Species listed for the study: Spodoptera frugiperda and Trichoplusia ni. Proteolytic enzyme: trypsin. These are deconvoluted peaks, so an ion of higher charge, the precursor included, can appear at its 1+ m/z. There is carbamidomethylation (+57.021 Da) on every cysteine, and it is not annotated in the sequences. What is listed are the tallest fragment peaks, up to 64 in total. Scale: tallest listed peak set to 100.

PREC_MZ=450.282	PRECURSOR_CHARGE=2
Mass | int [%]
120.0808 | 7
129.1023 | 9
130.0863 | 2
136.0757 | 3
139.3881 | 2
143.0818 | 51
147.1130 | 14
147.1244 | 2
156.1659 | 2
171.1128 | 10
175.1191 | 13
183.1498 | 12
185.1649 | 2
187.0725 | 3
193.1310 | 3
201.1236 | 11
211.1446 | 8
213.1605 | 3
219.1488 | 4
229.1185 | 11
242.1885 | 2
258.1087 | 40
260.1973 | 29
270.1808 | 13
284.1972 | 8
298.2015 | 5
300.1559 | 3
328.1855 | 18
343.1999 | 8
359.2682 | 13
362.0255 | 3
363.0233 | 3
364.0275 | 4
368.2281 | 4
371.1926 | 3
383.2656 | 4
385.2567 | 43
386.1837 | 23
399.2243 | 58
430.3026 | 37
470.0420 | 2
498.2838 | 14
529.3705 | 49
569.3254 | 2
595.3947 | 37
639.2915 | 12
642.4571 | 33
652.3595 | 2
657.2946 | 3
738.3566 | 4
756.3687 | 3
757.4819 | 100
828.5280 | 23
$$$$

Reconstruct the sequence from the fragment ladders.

Charge 2+ and m/z 450.282 put the neutral mass of the precursor at 898.549 Da.

y series read C-terminus first; origin at water plus a proton (19.018):
y1 147.1130: +128.0952 = K
y2 260.1973: +113.0843 = L/I
y3 359.2682: +99.0709 = V
y4 430.3026: +71.0344 = A
y5 529.3705: +99.0679 = V
y6 642.4571: +113.0866 = L/I
y7 757.4819: +115.0248 = D
y8 828.5280: +71.0461 = A
Delta mass, final y ion to intact peptide (MH+): 71.03 = A

We read the b series from the N-terminus, starting from a proton (1.007):
b2 143.0818: +142.0745 = possibly A + A
b3 258.1087: +115.0269 = D
b4 371.1926: +113.0839 = L/I

With a calculated mass of 898.549 Da, AADLVAVLK is the matched peptide. The masses do not tell L from I, so that choice is not read from the ladders.

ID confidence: high, 99%
Fragment annotation: y1 +K (147.11), y2 +L (260.20), y3 +V (359.27), y4 +A (430.30), y5 +V (529.37), y6 +L (642.46), y7 +D (757.48), y8 +A (828.53), b2 +AA (143.08), b3 +D (258.11), b4 +L (371.19), y1-H2O (129.10), y1-NH3 (130.09), y2-H2O (242.19), a4 (343.20), int. VA (171.11), int. LV-CO (185.16), int. AD (187.07), int. DL-CO (201.12), int. LV (213.16), int. DL (229.12), int. VAV (270.18), int. LVA (284.20), int. ADL (300.16), int. DLV (328.19), int. LVAV (383.27), int. ADLV (399.22)